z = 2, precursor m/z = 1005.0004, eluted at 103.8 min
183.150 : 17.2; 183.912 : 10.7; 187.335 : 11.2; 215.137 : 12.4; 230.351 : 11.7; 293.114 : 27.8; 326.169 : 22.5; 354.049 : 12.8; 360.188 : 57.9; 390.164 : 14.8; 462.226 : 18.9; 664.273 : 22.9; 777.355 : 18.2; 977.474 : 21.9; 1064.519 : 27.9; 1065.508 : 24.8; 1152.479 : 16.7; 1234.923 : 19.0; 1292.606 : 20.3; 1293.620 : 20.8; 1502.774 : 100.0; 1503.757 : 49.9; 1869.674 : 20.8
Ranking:
1. LTYEPIDLSSILSDGEEK	90%
Modified residues: none | Calculated monoisotopic mass: 2007.9888 Da | Precursor mass error: -1.3 ppm | Intensity explained: 66% | Organism: Saccharomyces cerevisiae
Assignments: 462.226 y4, 664.273 y6, 777.355 y7, 977.474 y9, 1064.519 y10, 1292.606 y12, 1502.774 y14, 215.137 b2, 360.188 b3-H2O, 293.114 internal YE, 326.169 internal PID, 390.164 internal YEP, 1293.620 y12 M+1

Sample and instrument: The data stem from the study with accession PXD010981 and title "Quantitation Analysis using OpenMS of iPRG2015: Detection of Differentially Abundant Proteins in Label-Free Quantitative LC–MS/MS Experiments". The sample was prepared from Saccharomyces cerevisiae. Conditions of this sample: strain: S288c (ATCC 204508); material: tryptic digest of whole cells with spiked-in protein digests; spike-in mixture: sample 1. Proteolysis was carried out with trypsin. Instrument: Q Exactive; fragmentation: HCD.